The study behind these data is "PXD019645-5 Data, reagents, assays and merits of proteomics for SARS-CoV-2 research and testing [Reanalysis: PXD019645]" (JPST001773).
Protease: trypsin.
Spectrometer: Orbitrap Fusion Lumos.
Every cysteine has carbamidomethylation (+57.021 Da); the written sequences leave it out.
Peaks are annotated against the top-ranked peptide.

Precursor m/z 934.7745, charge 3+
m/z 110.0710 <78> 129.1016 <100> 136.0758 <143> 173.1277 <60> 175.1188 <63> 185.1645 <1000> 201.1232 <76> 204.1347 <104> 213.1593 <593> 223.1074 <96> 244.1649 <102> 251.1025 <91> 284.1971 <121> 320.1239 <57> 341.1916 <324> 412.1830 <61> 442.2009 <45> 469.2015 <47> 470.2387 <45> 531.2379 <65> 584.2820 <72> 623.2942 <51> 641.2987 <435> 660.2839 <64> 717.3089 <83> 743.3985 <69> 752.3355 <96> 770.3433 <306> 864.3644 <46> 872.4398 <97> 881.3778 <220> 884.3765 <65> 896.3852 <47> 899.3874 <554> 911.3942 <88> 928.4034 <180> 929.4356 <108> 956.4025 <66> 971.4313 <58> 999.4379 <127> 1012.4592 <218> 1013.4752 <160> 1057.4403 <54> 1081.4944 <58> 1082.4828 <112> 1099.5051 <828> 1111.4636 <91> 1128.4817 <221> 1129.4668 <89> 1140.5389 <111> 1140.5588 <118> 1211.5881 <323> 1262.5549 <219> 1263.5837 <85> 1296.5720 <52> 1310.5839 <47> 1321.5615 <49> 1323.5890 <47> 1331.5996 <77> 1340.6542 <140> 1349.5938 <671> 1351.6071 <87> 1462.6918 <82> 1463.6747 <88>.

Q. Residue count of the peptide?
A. The peptide has 26 residues.

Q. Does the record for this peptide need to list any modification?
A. No, there is none to report.

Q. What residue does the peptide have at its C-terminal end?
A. K (lysine).

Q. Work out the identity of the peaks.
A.
y2 204.1347
y3 341.1916
y4 470.2387
y5 584.2820
y6 641.2987
y7 770.3433
y8 899.3874
y9 1012.4592
y10 1099.5051
y11 1262.5549
y12 1349.5938
y13 1462.6918
b2 213.1593
b3 284.1971
b7 743.3985
b8 872.4398
b11 1140.5588
b12 1211.5881
b13 1340.6542
b20++ 1081.4944
y1-H2O 129.1016
y6-H2O 623.2942
y7-H2O 752.3355
y8-H2O 881.3778
y10-NH3 1082.4828
y12-H2O 1331.5996
b13-NH3 1323.5890
a2 185.1645
IS-CO internal 173.1277
IS internal 201.1232
SY-CO internal 223.1074
SY internal 251.1025
PNAE internal 412.1830
imm. H 110.0710
imm. Y 136.0758

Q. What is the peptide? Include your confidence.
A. VIATDKDEGPNAEISYSIEEGNEHGK
Conf.: 99%
Could also be: none in contention